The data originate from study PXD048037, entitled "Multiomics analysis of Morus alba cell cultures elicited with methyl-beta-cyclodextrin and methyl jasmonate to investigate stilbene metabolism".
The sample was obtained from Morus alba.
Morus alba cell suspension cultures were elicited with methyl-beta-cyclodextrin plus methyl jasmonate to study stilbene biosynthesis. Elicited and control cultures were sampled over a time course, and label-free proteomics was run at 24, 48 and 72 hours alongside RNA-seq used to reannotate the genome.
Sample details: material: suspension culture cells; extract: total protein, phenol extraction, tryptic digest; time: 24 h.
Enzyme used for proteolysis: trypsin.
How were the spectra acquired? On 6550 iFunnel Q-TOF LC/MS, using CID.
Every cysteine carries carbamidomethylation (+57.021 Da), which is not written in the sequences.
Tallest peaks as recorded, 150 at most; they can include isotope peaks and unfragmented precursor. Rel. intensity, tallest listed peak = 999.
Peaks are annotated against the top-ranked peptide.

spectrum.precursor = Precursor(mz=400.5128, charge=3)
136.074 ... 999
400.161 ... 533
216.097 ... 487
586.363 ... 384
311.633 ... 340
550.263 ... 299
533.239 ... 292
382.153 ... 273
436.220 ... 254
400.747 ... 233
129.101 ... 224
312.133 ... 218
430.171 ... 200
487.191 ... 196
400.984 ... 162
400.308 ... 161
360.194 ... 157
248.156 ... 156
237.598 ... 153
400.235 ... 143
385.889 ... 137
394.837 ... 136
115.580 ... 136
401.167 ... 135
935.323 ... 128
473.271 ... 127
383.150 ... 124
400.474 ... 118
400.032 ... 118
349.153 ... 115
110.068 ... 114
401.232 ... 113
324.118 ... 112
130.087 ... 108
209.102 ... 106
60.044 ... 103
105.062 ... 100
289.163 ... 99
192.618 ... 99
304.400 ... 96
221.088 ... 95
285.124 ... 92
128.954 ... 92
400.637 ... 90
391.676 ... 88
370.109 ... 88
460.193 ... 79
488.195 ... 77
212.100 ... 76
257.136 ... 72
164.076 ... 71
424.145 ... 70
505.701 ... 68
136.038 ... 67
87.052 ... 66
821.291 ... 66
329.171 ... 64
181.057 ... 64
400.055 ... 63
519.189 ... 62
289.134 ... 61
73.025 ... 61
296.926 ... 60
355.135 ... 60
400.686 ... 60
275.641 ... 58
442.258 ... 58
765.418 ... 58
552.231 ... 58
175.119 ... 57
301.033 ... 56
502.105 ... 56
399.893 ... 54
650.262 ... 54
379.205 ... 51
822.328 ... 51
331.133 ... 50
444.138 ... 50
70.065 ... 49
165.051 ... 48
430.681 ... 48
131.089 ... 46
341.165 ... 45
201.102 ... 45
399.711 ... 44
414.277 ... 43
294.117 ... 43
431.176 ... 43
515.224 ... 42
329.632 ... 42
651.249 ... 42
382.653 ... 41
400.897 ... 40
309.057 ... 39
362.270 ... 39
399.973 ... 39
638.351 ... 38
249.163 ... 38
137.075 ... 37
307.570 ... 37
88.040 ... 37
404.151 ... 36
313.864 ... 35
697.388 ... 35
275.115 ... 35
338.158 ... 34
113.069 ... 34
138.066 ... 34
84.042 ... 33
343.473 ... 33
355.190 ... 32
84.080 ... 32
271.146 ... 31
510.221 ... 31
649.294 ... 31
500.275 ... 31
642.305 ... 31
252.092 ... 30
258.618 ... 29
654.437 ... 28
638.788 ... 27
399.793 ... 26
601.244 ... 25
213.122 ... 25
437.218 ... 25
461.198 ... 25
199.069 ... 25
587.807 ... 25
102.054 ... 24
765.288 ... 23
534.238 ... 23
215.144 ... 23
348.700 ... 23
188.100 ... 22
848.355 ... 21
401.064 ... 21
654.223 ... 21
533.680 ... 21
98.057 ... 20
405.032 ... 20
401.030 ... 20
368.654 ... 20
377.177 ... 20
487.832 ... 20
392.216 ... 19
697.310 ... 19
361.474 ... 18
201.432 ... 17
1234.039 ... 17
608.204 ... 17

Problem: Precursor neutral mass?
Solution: 1198.517 Da, where the mass equals 3 times (m/z − 1.00728).

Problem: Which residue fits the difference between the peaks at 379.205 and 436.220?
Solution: The residue mass of glycine (G) is 57.021, which matches the gap of 57.015.

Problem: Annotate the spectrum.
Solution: Y immonium = 136.074, y5 = 550.263, y5-NH3 = 533.239, y4 = 436.220, y1-H2O = 129.101, b4 = 487.191, y2 = 248.156, p-NH3(3+) = 394.837, y2-H2O(2+) = 115.580, b8-NH3 = 935.323, H immonium = 110.068, y1-NH3 = 130.087, b2 = 209.102, b4+i = 488.195, y5(2+) = 275.641, b5 = 650.262, y3 = 379.205, Y immonium+i = 137.075, D immonium = 88.040, K-NH3 immonium = 84.080, y5-NH3+i = 534.238

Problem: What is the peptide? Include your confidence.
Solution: AHDYYNGMTK [0.98]

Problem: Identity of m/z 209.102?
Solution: The peak at m/z 209.102 belongs to b2, i.e. the first 2 residues (AH), charge 1+.